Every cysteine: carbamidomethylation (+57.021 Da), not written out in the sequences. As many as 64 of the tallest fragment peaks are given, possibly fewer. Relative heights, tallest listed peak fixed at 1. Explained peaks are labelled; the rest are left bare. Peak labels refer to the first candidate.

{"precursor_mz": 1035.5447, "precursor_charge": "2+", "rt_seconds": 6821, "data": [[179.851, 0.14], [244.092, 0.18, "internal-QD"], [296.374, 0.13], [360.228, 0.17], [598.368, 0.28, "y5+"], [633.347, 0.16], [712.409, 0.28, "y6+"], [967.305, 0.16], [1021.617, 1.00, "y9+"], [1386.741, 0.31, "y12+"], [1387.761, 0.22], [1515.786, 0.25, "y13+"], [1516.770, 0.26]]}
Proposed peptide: LVQDVESYDPVLNPVLNR (0.90)
Elemental formula: C92H148N24O30
Calculated monoisotopic mass: 2069.0793 Da
Precursor mass error: -2.2 ppm
Matched intensity: 65%
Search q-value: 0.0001
Observed mass: 2069.075 Da
Order not shown by the fragments: L1-V5, S7-D9, P10-L12, P14-R18

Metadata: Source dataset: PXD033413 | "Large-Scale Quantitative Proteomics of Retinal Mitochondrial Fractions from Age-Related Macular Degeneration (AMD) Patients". The sample material stems from Homo sapiens. The sample: material: retinal pigment epithelium, organelle-enriched fraction; clinical group: early AMD (Minnesota Grading System stage 2). The proteins were cleaved with trypsin. Measured on Orbitrap Fusion Lumos.